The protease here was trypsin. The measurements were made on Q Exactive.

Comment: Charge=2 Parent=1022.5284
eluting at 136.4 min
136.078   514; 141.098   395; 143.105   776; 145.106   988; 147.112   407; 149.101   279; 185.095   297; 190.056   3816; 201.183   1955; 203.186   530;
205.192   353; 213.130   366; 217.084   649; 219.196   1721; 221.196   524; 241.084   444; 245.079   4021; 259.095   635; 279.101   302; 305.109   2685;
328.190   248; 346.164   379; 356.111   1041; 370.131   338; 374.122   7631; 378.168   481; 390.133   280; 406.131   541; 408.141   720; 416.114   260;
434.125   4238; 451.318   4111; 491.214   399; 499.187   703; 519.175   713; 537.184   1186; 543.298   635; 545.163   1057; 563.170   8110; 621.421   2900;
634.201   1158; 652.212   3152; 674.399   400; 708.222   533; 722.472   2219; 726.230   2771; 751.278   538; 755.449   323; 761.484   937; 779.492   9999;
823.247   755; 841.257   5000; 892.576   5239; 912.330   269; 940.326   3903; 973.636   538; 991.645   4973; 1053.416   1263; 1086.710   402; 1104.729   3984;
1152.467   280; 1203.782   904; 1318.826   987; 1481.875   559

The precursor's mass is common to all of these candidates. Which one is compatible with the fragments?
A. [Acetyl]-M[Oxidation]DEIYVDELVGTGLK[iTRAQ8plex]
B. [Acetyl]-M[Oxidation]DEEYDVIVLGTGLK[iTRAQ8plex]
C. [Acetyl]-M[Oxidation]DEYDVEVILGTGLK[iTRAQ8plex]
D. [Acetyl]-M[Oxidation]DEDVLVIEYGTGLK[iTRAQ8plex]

B.

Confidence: very strong, 99%
Peaks accounted for: 451.318 y1, 621.421 y3, 722.472 y4, 779.492 y5, 892.576 y6, 991.645 y7, 1104.729 y8, 1318.826 y10, 1481.875 y11, 190.056 b1, 434.125 b3, 563.170 b4, 726.230 b5, 841.257 b6, 940.326 b7, 1053.416 b8, 1152.467 b9, 761.484 y5-H2O, 973.636 y7-H2O, 1086.710 y8-H2O, 241.084 b2-CH4SO, 416.114 b3-H2O, 708.222 b5-H2O, 823.247 b6-H2O, 406.131 a3, 912.330 a7, 217.084 internal DE-CO, 245.079 internal DE, 259.095 internal EE, 328.190 internal DVI, 356.111 internal DEE-H2O, 374.122 internal DEE, 378.168 internal YDV, 390.133 internal EYD-H2O, 408.141 internal EYD, 537.184 internal DEEY, 136.078 immonium Y